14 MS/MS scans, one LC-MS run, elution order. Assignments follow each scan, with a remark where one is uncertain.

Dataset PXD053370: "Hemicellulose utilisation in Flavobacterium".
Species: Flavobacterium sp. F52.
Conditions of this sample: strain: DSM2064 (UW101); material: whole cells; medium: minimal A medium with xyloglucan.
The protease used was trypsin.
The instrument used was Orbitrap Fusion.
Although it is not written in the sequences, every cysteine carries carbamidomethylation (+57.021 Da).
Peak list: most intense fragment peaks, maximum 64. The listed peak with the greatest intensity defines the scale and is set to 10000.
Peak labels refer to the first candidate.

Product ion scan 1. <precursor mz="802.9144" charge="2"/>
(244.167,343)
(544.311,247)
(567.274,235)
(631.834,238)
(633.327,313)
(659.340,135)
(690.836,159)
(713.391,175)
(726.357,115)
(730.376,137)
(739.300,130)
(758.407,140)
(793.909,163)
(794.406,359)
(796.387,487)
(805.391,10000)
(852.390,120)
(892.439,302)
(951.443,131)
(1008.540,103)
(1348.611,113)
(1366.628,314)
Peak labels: y4 (567.27) | y7 (892.44) | y10 2+ (631.83) | b6 (713.39) | precursor-H2O 2+ (793.91) | precursor-NH3 2+ (794.41)
Putative peptide: NIDNKKPIDYQEK
Probability: 90%
Lower-ranked matches: none
PTMs: none | Chemical formula: C70H113N19O24 | Calculated mass: 1603.8206 Da

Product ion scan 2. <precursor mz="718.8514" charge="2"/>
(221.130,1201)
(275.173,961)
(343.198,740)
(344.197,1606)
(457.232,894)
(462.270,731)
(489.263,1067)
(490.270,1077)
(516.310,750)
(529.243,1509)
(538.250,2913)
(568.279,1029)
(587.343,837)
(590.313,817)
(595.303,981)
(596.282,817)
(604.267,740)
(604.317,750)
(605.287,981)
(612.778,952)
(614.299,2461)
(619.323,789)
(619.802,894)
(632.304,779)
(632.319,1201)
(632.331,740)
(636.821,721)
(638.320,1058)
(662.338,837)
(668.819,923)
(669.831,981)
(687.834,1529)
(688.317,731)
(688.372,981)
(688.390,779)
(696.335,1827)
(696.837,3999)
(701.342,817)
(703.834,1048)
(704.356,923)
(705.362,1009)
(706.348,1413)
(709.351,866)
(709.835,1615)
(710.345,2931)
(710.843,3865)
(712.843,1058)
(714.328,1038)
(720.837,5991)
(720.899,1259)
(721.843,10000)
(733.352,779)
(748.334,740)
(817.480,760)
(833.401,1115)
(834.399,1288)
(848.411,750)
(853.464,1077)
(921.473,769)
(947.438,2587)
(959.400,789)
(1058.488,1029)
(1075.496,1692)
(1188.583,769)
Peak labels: y2 (275.17) | y4 (489.26) | y5 (590.31) | y6 (704.36) | y7 (833.40) | y8 (947.44) | y9 (1075.50) | y9 2+ (538.25) | y10 (1188.58) | b4 (490.27) | b5 (604.32) | b6 (733.35) | y9-NH3 (1058.49) | y9-H2O 2+ (529.24) | b3-H2O (344.20) | a2 (221.13) | a4 (462.27) | precursor-NH3 2+ (710.35) | TIQ internal (343.20) | precursor-NH3 2+ M+1 (710.84)
Putative peptide: FTIQNENTDVQK
Probability: 99%
Lower-ranked matches: none
PTMs: none | Chemical formula: C61H97N17O23 | Calculated mass: 1435.6943 Da

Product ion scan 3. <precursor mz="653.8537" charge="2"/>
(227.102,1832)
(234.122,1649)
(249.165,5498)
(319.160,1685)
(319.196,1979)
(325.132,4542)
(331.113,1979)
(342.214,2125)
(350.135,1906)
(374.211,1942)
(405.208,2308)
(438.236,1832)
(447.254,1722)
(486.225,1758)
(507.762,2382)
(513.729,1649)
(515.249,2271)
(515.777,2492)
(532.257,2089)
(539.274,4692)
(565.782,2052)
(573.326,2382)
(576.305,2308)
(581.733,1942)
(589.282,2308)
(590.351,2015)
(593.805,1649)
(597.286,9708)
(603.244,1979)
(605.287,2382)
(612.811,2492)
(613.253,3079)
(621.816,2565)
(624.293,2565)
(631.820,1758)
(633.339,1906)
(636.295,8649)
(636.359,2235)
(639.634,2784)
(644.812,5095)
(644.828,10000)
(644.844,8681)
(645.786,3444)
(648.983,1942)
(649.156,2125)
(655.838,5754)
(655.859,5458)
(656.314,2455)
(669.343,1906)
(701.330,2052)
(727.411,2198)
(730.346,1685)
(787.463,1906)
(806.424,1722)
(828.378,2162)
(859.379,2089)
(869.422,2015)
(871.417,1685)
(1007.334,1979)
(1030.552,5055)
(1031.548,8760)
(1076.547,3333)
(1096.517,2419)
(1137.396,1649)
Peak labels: y3 (319.16) | y4 (447.25) | y7 (787.46) | y9 (1030.55) | y9 2+ (515.78) | precursor-H2O 2+ (644.84)
Putative peptide: YLNENLIKGDK
Probability: 45%
Lower-ranked matches: YINENLIKGDK (prob. 45%)
The I/L forms fit the peaks equally well.

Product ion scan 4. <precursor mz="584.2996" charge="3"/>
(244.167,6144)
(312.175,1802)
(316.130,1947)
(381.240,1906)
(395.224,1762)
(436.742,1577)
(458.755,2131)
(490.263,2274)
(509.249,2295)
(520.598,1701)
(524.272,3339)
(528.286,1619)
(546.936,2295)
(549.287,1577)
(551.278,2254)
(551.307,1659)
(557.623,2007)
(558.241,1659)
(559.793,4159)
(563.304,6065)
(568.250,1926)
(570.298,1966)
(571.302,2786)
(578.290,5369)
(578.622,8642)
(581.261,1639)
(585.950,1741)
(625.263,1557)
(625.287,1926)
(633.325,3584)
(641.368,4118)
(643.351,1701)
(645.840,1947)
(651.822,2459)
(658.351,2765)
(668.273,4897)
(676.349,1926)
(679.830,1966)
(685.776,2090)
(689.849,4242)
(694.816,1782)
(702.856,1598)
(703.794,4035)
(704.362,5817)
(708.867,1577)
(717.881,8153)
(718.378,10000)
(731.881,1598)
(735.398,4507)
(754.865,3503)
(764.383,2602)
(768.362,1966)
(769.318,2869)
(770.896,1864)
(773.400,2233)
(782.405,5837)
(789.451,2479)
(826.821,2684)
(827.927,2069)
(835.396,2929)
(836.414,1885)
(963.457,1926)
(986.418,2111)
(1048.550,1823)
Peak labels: y2 (244.17) | y5 (633.33) | y6 (704.36) | y7 (835.40) | y8 (963.46) | b4 (528.29) | b5 (641.37) | b7 2+ (458.76) | b8 2+ (524.27) | b9 2+ (559.79) | b11 2+ (689.85) | b9-NH3 2+ (551.28) | precursor-H2O 3+ (578.29) | precursor-NH3 3+ (578.62)
Putative peptide: KRNEIFQMAM[Oxidation]LEPK
Probability: 99%
Lower-ranked matches: none
PTMs: oxidation on M10 | Chemical formula: C76H127N21O22S2 | Calculated mass: 1749.8906 Da

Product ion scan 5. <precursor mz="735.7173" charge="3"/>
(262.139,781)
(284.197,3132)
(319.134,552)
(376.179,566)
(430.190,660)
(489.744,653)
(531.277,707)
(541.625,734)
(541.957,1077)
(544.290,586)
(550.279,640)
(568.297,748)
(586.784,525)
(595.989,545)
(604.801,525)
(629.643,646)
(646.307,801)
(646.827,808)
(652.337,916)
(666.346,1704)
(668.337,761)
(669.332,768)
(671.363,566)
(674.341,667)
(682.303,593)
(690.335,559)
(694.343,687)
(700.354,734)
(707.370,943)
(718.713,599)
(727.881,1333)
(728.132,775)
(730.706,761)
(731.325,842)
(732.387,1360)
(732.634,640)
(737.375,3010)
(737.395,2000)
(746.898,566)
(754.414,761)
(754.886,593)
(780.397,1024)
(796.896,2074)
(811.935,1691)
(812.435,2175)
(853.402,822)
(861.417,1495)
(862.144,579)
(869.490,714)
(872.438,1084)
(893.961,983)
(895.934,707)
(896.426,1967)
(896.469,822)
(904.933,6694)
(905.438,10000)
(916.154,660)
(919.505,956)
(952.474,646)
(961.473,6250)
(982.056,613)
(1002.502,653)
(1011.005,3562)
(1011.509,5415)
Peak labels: y2 (262.14) | y3 (376.18) | y6 (707.37) | y14 2+ (796.90) | y15 2+ (861.42) | y16 2+ (904.93) | y17 2+ (961.47) | y18 2+ (1011.01) | y18 3+ (674.34) | b3 (284.20) | y4-NH3 (430.19) | y6-NH3 (690.34) | y13-H2O 2+ (737.38) | y16-H2O 2+ (895.93) | y16-NH3 2+ (896.43) | y17-H2O 2+ (952.47) | y18-NH3 2+ (1002.50) | y16 2+ M+1 (905.44) | y18 2+ M+1 (1011.51)
Putative peptide: AIVLSETLDQANDKFLANDK
Probability: 90%
Lower-ranked matches: none
PTMs: none | Chemical formula: C96H157N25O34 | Calculated mass: 2204.1325 Da

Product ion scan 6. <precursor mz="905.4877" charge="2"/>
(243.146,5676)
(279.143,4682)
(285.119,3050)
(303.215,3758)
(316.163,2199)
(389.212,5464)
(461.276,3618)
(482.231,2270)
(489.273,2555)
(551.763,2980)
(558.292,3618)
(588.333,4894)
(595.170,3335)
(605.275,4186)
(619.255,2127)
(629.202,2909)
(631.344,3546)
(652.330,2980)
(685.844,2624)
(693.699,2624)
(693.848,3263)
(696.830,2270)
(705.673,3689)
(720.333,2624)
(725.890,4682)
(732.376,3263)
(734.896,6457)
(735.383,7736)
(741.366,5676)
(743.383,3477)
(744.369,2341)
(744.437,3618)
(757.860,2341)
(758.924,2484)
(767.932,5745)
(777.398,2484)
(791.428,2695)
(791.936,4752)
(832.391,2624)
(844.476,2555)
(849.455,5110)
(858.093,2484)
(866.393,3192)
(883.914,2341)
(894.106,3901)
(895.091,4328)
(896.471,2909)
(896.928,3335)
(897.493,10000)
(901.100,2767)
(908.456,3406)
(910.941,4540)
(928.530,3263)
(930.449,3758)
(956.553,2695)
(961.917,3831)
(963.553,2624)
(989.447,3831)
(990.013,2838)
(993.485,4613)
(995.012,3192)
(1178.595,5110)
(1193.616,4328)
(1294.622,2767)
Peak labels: y2 (303.22) | y8 (963.55) | y10 (1193.62) | y12 2+ (734.90) | y13 2+ (791.43) | b4 (489.27) | b11 2+ (652.33) | b12 2+ (725.89) | a4 (461.28) | precursor-H2O 2+ (896.47) | y13 2+ M+1 (791.94)
Putative peptide: EVIFKDDLETIFGKR
Probability: 90%
Lower-ranked matches: none
PTMs: none | Chemical formula: C83H132N20O25 | Calculated mass: 1808.9672 Da

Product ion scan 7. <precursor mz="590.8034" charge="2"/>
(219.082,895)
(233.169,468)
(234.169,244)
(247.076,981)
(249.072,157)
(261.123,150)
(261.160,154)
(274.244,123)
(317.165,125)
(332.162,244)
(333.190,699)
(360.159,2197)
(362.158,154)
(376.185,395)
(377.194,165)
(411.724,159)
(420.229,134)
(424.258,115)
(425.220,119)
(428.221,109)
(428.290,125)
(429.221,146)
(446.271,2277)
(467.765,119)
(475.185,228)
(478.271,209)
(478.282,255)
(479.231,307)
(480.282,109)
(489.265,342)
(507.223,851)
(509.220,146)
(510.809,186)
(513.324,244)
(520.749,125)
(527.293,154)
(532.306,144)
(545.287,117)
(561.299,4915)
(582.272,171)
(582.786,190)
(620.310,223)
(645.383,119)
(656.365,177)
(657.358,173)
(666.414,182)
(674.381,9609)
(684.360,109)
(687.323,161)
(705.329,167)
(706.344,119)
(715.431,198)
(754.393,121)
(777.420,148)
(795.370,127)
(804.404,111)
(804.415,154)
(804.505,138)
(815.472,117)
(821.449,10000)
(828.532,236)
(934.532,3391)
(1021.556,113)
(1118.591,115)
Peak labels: y3 (333.19) | y4 (446.27) | y5 (561.30) | y6 (674.38) | y7 (821.45) | y8 (934.53) | y8 2+ (467.77) | b2 (247.08) | b3 (360.16) | b4 (507.22) | b5 (620.31) | y6-H2O (656.37) | y6-NH3 (657.36) | y7-NH3 (804.42) | a2 (219.08) | a3 (332.16) | a4 (479.23) | LF internal (261.16) | FLD internal (376.19)
Putative peptide: DMLFLDLTGR
Probability: 99%
Lower-ranked matches: none
PTMs: none | Chemical formula: C52H85N13O16S | Calculated mass: 1179.5958 Da

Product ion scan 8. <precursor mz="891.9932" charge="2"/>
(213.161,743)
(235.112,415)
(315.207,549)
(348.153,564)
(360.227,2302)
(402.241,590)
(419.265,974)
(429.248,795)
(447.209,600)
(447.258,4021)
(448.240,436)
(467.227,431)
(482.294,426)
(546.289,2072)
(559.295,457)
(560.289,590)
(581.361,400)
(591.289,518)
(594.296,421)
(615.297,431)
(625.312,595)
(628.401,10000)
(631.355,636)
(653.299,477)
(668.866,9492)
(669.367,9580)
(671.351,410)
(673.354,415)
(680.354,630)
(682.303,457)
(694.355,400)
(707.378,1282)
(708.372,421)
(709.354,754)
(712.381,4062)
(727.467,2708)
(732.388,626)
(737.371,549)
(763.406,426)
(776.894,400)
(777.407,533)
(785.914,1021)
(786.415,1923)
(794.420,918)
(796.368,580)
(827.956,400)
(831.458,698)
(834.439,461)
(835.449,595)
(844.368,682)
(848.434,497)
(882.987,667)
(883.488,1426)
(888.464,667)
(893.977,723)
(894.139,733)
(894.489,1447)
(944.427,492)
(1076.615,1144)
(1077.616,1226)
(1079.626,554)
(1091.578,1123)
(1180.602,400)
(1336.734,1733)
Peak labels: y6 (628.40) | y7 (727.47) | y9 (1076.62) | y11 (1336.73) | y11 2+ (668.87) | y12 2+ (712.38) | y13 2+ (785.91) | y14 2+ (835.45) | b2 (213.16) | b3 (360.23) | b4 (447.26) | b6 (707.38) | y13-NH3 2+ (777.41) | b4-H2O (429.25) | a4 (419.27) | precursor-H2O 2+ (882.99) | precursor-NH3 2+ (883.49) | SPY internal (348.15) | PASII internal (482.29) | y11 2+ M+1 (669.37) | y13 2+ M+1 (786.42) | y9 M+1 (1077.62)
Putative peptide: IVFSPYWYVPASIIK
Probability: 99%
Lower-ranked matches: none
PTMs: none | Chemical formula: C91H131N17O20 | Calculated mass: 1781.9756 Da

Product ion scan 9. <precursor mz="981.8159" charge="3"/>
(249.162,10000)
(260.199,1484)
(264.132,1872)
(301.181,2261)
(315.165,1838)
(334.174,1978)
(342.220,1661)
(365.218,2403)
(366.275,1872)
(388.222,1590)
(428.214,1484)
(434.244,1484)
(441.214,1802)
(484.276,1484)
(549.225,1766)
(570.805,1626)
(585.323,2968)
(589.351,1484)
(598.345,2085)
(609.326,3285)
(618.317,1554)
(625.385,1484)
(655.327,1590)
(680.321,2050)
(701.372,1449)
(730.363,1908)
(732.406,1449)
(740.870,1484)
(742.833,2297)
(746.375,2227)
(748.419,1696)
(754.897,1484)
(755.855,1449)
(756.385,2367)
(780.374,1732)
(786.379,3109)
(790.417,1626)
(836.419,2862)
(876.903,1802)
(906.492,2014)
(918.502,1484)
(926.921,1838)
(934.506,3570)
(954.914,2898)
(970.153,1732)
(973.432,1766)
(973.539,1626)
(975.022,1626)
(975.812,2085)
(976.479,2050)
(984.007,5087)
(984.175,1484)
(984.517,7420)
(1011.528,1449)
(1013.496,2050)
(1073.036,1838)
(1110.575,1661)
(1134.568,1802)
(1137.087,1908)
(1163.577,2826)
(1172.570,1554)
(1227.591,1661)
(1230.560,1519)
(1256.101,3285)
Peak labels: y10 2+ (655.33) | y16 2+ (1013.50) | y18 2+ (1134.57) | y20 2+ (1227.59) | y21 2+ (1256.10) | b3 (334.17) | a2 (249.16) | precursor-H2O 3+ (975.81)
Putative peptide: YIGVGEGIEDLQVFNKYEFVDSFFK
Probability: 90%
Lower-ranked matches: none
PTMs: none | Chemical formula: C140H199N29O41 | Calculated mass: 2942.4378 Da

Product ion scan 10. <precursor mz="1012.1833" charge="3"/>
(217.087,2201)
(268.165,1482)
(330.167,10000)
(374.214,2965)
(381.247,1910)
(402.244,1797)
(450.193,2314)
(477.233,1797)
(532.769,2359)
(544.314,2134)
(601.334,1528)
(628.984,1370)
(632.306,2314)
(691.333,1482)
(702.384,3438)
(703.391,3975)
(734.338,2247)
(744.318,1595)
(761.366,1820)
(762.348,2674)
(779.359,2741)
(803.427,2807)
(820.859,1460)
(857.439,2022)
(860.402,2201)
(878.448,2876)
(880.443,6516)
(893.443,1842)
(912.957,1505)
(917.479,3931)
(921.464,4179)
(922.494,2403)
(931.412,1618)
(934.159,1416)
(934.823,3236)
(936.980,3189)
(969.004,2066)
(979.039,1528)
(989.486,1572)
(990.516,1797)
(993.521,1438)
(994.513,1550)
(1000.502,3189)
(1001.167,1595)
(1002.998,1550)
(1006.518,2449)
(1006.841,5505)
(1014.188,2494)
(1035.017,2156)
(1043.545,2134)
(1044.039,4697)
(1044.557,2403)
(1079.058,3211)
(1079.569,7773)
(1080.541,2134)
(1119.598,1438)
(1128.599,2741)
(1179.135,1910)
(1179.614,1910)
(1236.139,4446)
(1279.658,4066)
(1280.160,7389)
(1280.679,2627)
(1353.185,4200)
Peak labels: y4 (374.21) | y6 (544.31) | y7 (601.33) | y8 (702.38) | y9 (803.43) | y10 (917.48) | y11 (1080.54) | y20 2+ (1043.55) | y21 2+ (1079.06) | y22 2+ (1128.60) | y23 2+ (1179.14) | y24 2+ (1236.14) | y25 2+ (1279.66) | y26 2+ (1353.19) | b3 (330.17) | b4 (477.23) | b7 (779.36) | b17 2+ (921.46) | y20-NH3 2+ (1035.02) | y22-H2O 2+ (1119.60) | b8-H2O (860.40) | b17-NH3 2+ (912.96) | b18-H2O 2+ (969.00) | precursor-NH3 3+ (1006.52) | FSNT internal (450.19) | y20 2+ M+1 (1044.04) | y21 2+ M+1 (1079.57) | y25 2+ M+1 (1280.16)
Putative peptide: SEIFSNTVATLIGHEIEIYNTTGAVGAAR
Probability: 99%
Lower-ranked matches: none
PTMs: none | Chemical formula: C133H212N36O45 | Calculated mass: 3033.5407 Da

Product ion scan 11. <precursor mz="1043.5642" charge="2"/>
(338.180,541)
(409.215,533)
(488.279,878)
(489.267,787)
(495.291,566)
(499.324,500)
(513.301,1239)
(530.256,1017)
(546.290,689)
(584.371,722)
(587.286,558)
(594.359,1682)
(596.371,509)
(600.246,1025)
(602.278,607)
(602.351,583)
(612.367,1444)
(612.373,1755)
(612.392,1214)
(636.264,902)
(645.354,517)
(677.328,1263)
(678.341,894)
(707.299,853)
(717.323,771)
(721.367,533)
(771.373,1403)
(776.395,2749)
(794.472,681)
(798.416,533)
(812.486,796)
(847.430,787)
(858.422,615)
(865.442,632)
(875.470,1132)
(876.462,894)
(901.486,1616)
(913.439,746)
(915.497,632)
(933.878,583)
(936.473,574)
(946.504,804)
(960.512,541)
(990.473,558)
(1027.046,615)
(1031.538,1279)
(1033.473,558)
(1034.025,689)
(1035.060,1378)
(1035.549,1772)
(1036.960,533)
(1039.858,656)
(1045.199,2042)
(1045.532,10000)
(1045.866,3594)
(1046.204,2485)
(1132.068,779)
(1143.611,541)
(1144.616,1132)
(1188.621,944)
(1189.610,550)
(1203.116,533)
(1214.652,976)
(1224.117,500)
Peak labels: y2 (338.18) | y3 (409.22) | y6 (771.37) | b6 (513.30) | b7 (612.37) | b9 (812.49) | b6-H2O (495.29) | b7-H2O (594.36) | b9-H2O (794.47) | a7 (584.37) | precursor-NH3 2+ (1035.06)
Putative peptide: LGGLATVLSNLYIYQAAYR
Probability: 90%
Lower-ranked matches: none
PTMs: none | Chemical formula: C97H152N24O27 | Calculated mass: 2085.1259 Da

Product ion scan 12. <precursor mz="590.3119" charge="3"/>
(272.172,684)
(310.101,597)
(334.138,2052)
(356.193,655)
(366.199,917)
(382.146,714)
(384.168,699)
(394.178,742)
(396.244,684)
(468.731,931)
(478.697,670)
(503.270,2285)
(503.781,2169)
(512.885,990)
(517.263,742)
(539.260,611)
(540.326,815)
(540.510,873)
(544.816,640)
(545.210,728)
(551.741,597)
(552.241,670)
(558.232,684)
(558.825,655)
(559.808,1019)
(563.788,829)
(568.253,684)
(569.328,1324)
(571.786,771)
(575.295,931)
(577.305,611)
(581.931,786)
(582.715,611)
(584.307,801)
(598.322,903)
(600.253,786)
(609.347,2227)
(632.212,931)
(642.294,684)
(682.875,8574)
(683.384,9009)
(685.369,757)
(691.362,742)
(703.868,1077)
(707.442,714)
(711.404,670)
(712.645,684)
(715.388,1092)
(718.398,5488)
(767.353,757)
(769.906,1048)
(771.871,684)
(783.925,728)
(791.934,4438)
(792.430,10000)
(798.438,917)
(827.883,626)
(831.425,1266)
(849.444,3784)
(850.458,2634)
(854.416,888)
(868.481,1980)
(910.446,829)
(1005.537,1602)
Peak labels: y8 (868.48) | y9 (1005.54) | y9 2+ (503.27) | y10 2+ (559.81) | y11 2+ (609.35) | y12 2+ (682.88) | y13 2+ (718.40) | y14 2+ (791.93) | y15 2+ (849.44) | b3 (334.14) | b5 (552.24) | y8-H2O (850.46) | precursor-H2O 3+ (584.31)
Putative peptide: ADFAFVLHALSYLSSK
Probability: 99%
Lower-ranked matches: none
PTMs: none | Chemical formula: C84H125N19O23 | Calculated mass: 1767.9196 Da

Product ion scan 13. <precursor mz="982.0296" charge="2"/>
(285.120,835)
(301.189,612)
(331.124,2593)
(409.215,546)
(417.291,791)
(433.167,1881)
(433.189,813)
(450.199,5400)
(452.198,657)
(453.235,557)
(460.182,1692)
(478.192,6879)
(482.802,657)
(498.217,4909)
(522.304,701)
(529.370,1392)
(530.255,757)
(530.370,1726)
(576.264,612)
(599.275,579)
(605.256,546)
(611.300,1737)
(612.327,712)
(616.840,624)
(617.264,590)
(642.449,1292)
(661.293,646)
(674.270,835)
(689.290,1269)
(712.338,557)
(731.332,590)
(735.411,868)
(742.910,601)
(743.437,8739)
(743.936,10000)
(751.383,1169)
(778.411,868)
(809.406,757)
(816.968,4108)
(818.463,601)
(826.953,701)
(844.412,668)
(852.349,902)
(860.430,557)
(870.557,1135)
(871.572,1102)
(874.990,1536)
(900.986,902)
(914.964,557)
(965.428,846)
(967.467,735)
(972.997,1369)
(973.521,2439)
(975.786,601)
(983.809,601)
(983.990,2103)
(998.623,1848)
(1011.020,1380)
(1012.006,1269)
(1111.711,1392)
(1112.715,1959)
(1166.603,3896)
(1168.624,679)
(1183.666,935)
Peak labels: y5 (529.37) | y6 (642.45) | y8 (870.56) | y9 (998.62) | y10 (1111.71) | y13 2+ (743.44) | y14 2+ (816.97) | b4 (331.12) | b5 (478.19) | b7 (689.29) | b8 (852.35) | b9 (965.43) | y16-H2O 2+ (900.99) | b5-H2O (460.18) | a5 (450.20) | a7 (661.29) | precursor-NH3 2+ (973.52) | PNYIQD internal (731.33) | y13 2+ M+1 (743.94)
Putative peptide: SGADFPNYIQDLIILGVK
Probability: 90%
Lower-ranked matches: none
PTMs: none | Chemical formula: C91H143N21O27 | Calculated mass: 1962.0462 Da

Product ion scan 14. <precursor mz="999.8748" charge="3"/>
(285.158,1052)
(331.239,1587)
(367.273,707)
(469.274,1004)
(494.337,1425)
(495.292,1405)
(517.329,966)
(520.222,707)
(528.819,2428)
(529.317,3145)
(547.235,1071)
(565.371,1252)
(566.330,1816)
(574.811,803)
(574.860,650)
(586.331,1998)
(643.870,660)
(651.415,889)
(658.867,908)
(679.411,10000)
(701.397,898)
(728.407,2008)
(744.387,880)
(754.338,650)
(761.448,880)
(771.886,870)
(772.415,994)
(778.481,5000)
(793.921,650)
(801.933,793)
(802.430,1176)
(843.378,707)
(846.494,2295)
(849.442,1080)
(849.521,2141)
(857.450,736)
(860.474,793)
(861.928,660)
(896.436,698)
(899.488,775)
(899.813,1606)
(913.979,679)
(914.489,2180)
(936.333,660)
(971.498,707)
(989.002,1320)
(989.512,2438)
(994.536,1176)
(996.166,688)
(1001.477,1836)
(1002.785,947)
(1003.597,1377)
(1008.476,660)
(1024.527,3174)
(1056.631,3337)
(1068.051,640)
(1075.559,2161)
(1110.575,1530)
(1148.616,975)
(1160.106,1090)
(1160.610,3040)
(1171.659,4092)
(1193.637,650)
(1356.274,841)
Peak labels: y5 (517.33) | y8 (846.49) | y10 (1056.63) | y10 2+ (528.82) | y11 (1171.66) | y11 2+ (586.33) | y14 2+ (728.41) | y15 2+ (801.93) | y19 2+ (989.00) | y20 2+ (1024.53) | y22 2+ (1110.58) | y23 2+ (1160.11) | b3 (285.16) | b5 (495.29) | b6 (566.33) | b7 (679.41) | b8 (778.48) | b9 (849.52) | b8-NH3 (761.45) | b11-H2O (1003.60) | a7 (651.42) | PIAIV internal (494.34) | PIAIVA internal (565.37) | y10 2+ M+1 (529.32) | y15 2+ M+1 (802.43) | y19 2+ M+1 (989.51)
Putative peptide: GNIPIAIVATAGTTDFGNIDPLSEISVLAK
Probability: 99%
Lower-ranked matches: none
PTMs: none | Chemical formula: C134H221N33O44 | Calculated mass: 2996.6070 Da